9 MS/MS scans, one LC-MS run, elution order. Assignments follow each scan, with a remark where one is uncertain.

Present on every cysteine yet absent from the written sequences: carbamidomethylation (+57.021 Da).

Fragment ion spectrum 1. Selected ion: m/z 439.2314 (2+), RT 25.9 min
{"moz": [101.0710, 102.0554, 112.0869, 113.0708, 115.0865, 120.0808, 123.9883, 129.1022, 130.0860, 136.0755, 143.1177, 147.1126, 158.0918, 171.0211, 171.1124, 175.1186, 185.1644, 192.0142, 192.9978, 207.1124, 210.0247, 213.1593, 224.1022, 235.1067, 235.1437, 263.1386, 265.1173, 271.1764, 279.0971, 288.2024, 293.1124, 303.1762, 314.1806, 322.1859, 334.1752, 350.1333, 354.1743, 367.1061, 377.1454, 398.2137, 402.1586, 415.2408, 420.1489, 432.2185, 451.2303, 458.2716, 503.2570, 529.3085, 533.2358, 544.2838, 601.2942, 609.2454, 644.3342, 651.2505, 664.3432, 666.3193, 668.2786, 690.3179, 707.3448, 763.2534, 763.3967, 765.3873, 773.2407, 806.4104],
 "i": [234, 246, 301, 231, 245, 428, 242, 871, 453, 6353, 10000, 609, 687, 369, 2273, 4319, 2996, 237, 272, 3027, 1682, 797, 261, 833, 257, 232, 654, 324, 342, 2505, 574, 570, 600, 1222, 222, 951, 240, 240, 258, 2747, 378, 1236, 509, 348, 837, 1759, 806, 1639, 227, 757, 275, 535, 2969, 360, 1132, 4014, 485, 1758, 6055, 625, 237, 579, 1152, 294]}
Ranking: unassigned

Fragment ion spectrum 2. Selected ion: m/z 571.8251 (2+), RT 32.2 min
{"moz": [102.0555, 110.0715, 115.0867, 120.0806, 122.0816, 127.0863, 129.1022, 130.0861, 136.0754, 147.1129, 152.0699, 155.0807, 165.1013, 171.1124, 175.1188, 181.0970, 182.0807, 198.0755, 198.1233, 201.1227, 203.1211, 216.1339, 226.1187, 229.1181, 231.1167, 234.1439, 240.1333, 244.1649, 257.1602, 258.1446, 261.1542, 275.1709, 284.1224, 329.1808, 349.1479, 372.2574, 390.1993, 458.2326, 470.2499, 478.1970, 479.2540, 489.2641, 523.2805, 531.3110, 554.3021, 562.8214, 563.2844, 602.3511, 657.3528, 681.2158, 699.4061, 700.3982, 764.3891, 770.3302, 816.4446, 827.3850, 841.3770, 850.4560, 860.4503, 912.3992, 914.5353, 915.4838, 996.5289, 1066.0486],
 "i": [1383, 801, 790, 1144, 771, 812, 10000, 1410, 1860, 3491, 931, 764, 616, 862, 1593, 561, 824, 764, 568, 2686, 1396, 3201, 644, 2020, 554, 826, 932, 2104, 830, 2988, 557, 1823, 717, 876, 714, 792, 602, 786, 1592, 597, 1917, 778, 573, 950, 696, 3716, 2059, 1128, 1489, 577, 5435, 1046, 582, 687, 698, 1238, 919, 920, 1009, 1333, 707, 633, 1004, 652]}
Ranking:
1) DISKPAPSLSK | probable, 90%
Backbone bonds with an ion: 6 of 10
Peak identities:
129.1022	y1-H2O
699.4061	y7
562.8214	parent-H2O²⁺
147.1129	y1
216.1339	y2-H2O
201.1227	a2
229.1181	b2
130.0861	y1-NH3
602.3511	y6
996.5289	b10
531.3110	y5
257.1602	y5-H2O²⁺
234.1439	y2
914.5353	y9
390.1993	b8-NH3²⁺
523.2805	b5-H2O

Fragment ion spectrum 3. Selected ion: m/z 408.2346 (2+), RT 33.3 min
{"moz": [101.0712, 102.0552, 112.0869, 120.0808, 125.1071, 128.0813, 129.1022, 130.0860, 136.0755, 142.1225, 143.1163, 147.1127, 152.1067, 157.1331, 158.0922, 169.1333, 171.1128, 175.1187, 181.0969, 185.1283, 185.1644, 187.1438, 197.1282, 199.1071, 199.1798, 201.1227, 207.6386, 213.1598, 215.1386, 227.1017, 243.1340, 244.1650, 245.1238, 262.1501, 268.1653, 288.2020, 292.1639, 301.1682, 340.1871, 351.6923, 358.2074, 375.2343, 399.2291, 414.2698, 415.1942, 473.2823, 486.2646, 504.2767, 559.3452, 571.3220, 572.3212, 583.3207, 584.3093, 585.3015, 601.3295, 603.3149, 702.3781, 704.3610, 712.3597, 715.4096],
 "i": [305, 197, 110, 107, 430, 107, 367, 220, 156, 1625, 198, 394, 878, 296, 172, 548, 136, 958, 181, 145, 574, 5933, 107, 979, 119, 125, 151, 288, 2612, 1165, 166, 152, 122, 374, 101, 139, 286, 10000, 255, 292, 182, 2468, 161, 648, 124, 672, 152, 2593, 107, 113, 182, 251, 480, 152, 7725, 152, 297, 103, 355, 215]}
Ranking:
1) LTPELSR | confident, 98%
Backbone bonds with an ion: 6 of 6
Peak identities:
301.1682	y5²⁺
601.3295	y5
187.1438	a2
215.1386	b2
504.2767	y4
375.2343	y3
227.1017	int PE
199.1071	int TP
175.1187	y1
262.1501	y2
702.3781	y6
351.6923	y6²⁺
292.1639	y5-H2O²⁺
340.1871	int PEL
583.3207	y5-H2O
102.0552	E immonium
358.2074	y3-NH3
181.0969	int TP-H2O
158.0922	y1-NH3
243.1340	int EL
399.2291	parent-H2O²⁺
486.2646	y4-H2O
171.1128	int TP-CO
201.1227	int LS
245.1238	y2-NH3
112.0869	R-NH3 immonium
197.1282	b2-H2O

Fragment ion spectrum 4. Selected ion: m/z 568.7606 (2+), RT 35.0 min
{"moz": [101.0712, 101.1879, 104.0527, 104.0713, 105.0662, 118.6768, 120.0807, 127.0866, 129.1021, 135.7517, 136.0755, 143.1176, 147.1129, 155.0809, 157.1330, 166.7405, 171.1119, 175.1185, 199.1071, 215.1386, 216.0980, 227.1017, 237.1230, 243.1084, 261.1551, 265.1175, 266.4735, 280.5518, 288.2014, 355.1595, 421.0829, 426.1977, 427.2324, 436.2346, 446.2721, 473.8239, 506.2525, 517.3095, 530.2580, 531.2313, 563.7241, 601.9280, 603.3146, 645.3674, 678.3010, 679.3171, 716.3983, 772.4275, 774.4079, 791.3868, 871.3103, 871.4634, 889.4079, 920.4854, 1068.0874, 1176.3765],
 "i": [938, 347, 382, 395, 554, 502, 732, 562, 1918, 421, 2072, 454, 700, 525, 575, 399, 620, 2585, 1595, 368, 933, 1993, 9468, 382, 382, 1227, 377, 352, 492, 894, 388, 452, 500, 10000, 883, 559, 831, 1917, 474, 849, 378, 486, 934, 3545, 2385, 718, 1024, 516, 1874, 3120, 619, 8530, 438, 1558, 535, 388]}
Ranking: unidentified

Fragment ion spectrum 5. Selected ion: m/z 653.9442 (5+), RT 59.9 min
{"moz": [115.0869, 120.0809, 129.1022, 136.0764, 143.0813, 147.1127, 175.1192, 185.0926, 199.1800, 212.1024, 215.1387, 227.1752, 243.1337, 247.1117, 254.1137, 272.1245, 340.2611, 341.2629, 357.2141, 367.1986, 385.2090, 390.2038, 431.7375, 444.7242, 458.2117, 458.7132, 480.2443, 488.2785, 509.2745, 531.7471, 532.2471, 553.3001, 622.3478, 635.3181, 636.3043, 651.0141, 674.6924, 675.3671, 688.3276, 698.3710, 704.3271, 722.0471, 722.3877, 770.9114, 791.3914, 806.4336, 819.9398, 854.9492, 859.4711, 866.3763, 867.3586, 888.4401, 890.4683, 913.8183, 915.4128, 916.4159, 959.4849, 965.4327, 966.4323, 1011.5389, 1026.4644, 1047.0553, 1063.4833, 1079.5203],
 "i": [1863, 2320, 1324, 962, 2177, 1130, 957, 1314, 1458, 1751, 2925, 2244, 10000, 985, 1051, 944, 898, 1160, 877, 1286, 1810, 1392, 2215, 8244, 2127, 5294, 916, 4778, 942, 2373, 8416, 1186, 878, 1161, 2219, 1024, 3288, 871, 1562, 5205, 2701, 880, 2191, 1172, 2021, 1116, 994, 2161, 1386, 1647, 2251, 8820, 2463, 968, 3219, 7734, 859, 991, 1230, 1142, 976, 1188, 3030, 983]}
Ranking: no reliable match

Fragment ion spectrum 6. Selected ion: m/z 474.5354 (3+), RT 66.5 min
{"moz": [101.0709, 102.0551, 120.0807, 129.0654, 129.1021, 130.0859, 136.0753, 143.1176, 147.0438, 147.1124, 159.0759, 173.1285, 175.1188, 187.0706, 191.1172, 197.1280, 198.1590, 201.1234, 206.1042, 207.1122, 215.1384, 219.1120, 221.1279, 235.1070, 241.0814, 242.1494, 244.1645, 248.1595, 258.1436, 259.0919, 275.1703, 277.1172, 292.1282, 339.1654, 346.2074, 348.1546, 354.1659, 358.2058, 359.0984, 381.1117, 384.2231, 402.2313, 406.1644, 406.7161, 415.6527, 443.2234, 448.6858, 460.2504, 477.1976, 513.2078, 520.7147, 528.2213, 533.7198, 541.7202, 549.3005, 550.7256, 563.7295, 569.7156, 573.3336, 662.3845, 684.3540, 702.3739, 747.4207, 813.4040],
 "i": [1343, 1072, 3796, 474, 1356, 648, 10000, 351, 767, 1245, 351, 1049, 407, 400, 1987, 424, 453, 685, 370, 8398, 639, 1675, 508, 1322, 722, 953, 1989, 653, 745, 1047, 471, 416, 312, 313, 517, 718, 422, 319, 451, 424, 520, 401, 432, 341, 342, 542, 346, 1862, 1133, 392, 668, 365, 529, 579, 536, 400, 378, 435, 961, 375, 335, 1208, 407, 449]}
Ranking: unidentified
A peptide near this m/z would explain some peaks: AFEELQEINAQK, 3+, precursor 473.91. Ions: y1 147.1124, b2 219.1120, y2 275.1703, y3 346.2074, b3 348.1546, y4 460.2504, b4 477.1976, y5 573.3336, y6 702.3739

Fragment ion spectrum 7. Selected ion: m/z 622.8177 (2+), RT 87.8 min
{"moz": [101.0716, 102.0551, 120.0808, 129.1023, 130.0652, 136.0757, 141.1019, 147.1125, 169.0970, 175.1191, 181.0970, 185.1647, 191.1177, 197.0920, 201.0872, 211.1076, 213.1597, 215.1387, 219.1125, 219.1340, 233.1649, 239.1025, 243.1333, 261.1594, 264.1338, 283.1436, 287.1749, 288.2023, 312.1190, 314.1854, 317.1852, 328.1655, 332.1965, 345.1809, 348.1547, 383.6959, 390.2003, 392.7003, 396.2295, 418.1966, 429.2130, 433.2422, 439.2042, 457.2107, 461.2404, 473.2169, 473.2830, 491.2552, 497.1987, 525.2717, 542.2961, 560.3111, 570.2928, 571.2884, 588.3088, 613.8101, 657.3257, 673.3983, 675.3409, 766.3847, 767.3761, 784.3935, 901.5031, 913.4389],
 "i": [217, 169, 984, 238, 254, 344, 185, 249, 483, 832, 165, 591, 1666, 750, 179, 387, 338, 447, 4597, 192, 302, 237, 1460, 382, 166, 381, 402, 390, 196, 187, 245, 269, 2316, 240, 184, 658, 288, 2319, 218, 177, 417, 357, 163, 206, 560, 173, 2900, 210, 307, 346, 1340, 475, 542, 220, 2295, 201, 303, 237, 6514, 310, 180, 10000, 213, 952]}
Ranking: no peptide assigned

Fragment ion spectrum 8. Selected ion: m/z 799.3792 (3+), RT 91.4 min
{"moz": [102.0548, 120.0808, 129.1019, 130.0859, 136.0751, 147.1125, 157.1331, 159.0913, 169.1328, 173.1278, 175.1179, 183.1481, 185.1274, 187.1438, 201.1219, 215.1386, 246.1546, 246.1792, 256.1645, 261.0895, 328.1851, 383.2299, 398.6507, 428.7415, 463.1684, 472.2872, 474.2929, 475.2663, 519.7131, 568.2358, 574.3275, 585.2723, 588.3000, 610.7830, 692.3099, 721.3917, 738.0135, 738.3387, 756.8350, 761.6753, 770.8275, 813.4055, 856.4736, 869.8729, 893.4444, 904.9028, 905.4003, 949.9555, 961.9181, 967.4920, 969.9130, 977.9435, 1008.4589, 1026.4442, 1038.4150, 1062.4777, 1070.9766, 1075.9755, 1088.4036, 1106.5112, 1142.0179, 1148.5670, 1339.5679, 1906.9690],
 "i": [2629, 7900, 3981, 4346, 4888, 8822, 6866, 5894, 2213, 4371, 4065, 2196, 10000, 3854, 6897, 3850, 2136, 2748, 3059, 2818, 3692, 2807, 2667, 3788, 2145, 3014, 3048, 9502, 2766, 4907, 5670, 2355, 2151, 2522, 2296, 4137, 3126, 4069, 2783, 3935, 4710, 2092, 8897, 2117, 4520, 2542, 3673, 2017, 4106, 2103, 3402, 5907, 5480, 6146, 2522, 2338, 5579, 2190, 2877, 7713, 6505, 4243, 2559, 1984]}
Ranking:
1) TLMELPAGMLDSEDGDFVGTAAR | confident, 99%
Backbone bonds with an ion: 11 of 22
Peak identities:
475.2663	y5
120.0808	F immonium
574.3275	y6
1008.4589	y10
893.4444	y9
721.3917	y7
175.1179	y1
187.1438	a2
215.1386	b2
905.4003	y18²⁺+i
102.0548	E immonium
1339.5679	y13
904.9028	y18²⁺
588.3000	b5
246.1546	y2
813.4055	b8

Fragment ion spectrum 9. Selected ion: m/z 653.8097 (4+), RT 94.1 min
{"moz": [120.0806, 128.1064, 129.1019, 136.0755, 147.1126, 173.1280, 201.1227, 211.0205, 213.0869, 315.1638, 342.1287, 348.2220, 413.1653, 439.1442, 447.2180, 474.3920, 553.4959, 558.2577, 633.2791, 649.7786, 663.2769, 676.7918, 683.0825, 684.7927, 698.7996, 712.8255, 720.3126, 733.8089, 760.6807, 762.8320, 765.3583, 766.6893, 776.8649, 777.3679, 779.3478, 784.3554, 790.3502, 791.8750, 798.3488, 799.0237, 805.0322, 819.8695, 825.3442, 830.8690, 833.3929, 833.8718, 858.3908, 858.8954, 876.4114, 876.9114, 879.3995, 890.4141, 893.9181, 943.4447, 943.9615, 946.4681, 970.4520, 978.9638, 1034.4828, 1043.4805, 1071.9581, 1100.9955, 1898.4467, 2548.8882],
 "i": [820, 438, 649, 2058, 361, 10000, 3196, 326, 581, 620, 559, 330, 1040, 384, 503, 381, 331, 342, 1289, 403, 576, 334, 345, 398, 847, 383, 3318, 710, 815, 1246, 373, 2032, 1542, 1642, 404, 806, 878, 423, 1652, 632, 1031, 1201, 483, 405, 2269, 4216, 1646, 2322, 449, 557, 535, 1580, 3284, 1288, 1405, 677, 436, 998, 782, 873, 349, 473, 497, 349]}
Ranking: unassigned

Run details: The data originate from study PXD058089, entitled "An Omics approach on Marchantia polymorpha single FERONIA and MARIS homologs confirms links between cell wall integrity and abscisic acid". The sample was obtained from Marchantia polymorpha. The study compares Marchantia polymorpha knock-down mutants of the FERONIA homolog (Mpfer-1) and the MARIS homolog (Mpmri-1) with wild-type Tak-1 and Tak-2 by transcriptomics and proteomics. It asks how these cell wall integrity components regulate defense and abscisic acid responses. Recorded for this sample: run type: fraction series; material: thallus with rhizoids; pooled conditions: Tak-1, Tak-2, Mpfer-1, Mpmri-1; extract: strong cation exchange fractionation; fraction: SCX fraction 6. The digestion used trypsin. Which instrument and fragmentation? Q Exactive Plus and HCD.